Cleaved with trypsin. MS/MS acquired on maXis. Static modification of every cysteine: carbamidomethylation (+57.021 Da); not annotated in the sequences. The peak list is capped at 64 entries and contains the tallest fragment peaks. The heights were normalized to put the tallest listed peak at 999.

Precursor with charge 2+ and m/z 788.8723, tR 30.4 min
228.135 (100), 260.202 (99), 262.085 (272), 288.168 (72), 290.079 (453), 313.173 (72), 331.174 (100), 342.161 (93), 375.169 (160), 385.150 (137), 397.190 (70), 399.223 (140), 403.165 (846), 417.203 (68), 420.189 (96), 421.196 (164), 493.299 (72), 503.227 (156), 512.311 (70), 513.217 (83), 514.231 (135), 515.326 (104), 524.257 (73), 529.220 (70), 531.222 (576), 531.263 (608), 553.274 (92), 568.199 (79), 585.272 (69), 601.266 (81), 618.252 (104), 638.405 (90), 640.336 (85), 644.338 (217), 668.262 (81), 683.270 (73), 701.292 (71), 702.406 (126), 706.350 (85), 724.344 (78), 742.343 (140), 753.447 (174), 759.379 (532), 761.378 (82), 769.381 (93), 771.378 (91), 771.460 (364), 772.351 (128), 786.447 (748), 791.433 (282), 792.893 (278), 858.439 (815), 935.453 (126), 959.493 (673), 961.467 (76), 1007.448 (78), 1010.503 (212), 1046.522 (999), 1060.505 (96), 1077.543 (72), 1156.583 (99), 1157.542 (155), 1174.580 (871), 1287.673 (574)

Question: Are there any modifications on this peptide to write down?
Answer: Negative.

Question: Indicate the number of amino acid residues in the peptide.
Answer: A total of 13 residues.

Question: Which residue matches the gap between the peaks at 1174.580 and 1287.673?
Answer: Taking the difference yields 113.093, in agreement with leucine or isoleucine (L/I), residue mass 113.084.

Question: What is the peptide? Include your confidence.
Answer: CELQSTVDLNNQR
Posterior probability: 0.99

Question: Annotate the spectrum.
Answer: 228.135 -> internal LN; 262.085 -> a2; 290.079 -> b2; 375.169 -> a3; 385.150 -> b3-H2O; 403.165 -> b3; 503.227 -> a4; 513.217 -> b4-H2O; 514.231 -> y4-NH3; 531.222 -> b4; 531.263 -> y4; 618.252 -> b5; 644.338 -> y5; 701.292 -> b6-H2O; 742.343 -> y6-NH3; 759.379 -> y6; 858.439 -> y7; 959.493 -> y8; 1046.522 -> y9; 1156.583 -> y10-H2O; 1157.542 -> y10-NH3; 1174.580 -> y10; 1287.673 -> y11

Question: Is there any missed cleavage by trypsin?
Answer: No missed cleavages.

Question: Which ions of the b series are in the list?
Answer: b2, b3, b4 and b5.

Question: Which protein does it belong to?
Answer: Eukaryotic translation initiation factor 3 subunit D (At5g44320, Q9FKV6), residues 391 to 403; it is shared, with other genes numbering 1.

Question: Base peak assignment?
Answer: Assignment for m/z 1046.522: y9, i.e. the last 9 residues (STVDLNNQR), charge 1+.